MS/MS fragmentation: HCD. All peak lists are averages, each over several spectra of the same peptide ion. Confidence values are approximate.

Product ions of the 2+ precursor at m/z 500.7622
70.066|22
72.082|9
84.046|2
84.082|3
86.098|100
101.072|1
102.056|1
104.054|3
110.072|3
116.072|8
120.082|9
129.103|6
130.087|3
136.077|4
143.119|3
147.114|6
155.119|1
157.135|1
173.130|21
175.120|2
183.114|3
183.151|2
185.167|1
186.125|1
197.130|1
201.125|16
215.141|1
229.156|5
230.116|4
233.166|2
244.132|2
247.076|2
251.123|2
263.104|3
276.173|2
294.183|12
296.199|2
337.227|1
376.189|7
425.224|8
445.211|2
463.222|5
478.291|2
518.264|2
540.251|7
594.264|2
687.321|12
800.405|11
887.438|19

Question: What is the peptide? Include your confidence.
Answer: ISLFDMFK
Confidence in the match: 0.99

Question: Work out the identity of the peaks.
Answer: [(147.114, "y(1)"), (294.183, "y(2)"), (425.224, "y(3)"), (540.251, "y(4)"), (687.321, "y(5)"), (800.405, "y(6)"), (887.438, "y(7)"), (201.125, "b(2)"), (129.103, "y(1)-H2O"), (130.087, "y(1)-NH3"), (276.173, "y(2)-H2O"), (183.114, "b(2)-H2O"), (296.199, "b(3)-H2O"), (173.130, "a(2)"), (247.076, "internal-DM"), (263.104, "internal-FD"), (376.189, "internal-LFD"), (463.222, "internal-SLFD"), (84.082, "immonium K-NH3"), (86.098, "immonium L/I"), (104.054, "immonium M"), (120.082, "immonium F")]